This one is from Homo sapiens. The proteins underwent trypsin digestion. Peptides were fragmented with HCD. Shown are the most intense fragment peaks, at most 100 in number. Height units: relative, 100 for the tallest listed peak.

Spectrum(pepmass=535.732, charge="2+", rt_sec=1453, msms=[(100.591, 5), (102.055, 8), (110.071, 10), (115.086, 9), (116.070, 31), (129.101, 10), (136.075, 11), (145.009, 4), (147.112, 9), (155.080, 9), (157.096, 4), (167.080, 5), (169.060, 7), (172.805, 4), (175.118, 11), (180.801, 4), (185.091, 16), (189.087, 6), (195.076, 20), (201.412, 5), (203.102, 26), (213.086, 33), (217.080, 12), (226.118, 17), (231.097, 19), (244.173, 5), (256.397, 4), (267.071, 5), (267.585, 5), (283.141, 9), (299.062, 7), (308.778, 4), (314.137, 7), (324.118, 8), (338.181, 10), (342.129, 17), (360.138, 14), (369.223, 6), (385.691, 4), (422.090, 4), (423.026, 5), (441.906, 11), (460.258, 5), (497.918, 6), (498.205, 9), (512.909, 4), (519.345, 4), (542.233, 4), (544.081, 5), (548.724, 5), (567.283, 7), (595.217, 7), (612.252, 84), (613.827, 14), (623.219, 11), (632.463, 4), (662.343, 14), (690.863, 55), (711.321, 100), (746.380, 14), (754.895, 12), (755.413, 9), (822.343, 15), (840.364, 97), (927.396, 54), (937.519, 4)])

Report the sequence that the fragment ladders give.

The precursor ion (m/z 535.732, charge 2+) has a neutral mass of 1069.449 Da.

For the y series, read from the C-terminus and start from water plus a proton (19.018):
y1 175.118: +156.100 = R
y2 338.181: +163.063 = Y
y4 612.252: +274.071 = tentatively C(+57.02) + N, order unknown
y5 711.321: +99.069 = V
y6 840.364: +129.043 = E
y7 927.396: +87.032 = S
Step from the final y ion to the whole peptide (MH+): 143.06 = T with the terminal +42.01

Beginning at a proton (1.007), read the b ions from the N-terminus:
b2 231.097: +230.090 = tentatively E + T, or M + V, order unknown
b3 360.138: +129.041 = E

Sequence with mass gaps: [Acetyl]-TSEV[274.071]YR.

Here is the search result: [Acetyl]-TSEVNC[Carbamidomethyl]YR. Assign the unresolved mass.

274.071 Da is NC[Carbamidomethyl], whose residues add up to 274.074.
Its calculated mass is 1069.450 Da, and the precursor gives 1069.449.

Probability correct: 99%
Assignments: E immonium = 102.055, a1 = 116.070, Y immonium = 136.075, y1 = 175.118, internal SE-CO = 189.087, a2 = 203.102, b2-H2O = 213.086, internal SE = 217.080, b2 = 231.097, y2 = 338.181, b3-H2O = 342.129, b3 = 360.138, y4 = 612.252, y5 = 711.321, y6 = 840.364, y7 = 927.396